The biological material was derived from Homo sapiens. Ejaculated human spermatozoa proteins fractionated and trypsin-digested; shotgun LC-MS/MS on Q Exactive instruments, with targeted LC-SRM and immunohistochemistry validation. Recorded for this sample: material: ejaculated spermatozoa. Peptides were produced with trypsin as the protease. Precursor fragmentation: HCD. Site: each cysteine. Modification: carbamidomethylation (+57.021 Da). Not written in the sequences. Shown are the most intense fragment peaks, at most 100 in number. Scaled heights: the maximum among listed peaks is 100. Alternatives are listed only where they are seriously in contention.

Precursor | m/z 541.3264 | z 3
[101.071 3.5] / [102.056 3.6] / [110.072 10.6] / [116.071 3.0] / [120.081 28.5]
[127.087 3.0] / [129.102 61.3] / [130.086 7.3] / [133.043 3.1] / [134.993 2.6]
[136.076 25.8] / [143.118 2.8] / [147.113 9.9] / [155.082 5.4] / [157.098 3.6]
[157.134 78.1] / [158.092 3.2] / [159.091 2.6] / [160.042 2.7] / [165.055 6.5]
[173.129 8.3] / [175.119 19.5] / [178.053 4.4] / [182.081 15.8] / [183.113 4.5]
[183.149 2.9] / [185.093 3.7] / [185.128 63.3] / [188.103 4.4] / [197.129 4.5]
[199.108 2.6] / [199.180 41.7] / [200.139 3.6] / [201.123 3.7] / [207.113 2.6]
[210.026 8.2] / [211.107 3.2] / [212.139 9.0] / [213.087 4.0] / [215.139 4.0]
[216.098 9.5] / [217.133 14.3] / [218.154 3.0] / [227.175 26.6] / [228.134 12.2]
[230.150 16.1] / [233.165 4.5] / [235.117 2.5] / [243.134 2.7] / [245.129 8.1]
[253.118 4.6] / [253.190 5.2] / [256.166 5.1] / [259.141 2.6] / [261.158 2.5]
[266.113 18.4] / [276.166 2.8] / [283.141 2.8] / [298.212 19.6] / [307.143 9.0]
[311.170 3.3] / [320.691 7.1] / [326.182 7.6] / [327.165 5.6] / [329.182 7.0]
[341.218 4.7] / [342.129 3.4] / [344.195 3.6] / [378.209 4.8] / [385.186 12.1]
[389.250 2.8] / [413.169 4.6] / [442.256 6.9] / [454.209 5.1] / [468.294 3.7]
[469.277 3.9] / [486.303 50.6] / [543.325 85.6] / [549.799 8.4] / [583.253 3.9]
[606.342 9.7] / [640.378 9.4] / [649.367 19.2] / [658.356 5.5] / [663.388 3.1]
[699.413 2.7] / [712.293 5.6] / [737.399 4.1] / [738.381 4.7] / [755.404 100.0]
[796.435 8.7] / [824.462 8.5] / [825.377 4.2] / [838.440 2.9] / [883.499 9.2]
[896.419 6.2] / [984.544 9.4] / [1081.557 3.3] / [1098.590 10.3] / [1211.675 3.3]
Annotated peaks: 127.09 (int(GP-CO)) | 155.08 (int(GP)) | 157.13 (a2) | 158.09 (y1-NH3) | 175.12 (y1) | 185.09 (int(PD-CO)) | 185.13 (b2) | 188.10 (int(NT-CO)) | 197.13 (int(IT-H2O)) | 199.18 (int(LL-CO)) | 200.14 (int(IN-CO)) | 212.14 (int(TK-H2O)) | 213.09 (int(PD)) | 215.14 (int(IT)) | 216.10 (int(NT)) | 227.18 (int(LL)) | 228.13 (int(IN)) | 230.15 (int(TK)) | 259.14 (y2-NH3) | 276.17 (y2) | 298.21 (b3) | 311.17 (int(INT-H2O)) | 326.18 (int(NTK-H2O)) | 329.18 (int(INT)) | 341.22 (int(IIN)) | 344.20 (int(NTK)) | 378.21 (y7++) | 389.25 (y3) | 442.26 (y8++) | 468.29 (y4-H2O) | 469.28 (y4-NH3) | 486.30 (y4) | 543.33 (y5) | 549.80 (y10++) | 606.34 (y11++) | 658.36 (y6) | 737.40 (y7-H2O) | 738.38 (y7-NH3) | 755.40 (y7) | 883.50 (y8) | 984.54 (y9) | 1081.56 (y10-NH3) | 1098.59 (y10) | 1211.68 (y11)
Best candidate: ALLIINTKPDGPITR, probability 0.99
Elemental formula: C73H128N20O21
Theoretical neutral mass: 1620.9563 Da
Mass error: +0.7 ppm
From protein: EF-hand calcium-binding domain-containing protein 6 (EFCAB6, Q5THR3)
Neutral mass: 1620.957 Da
Residues whose order the peaks leave open: A1-L2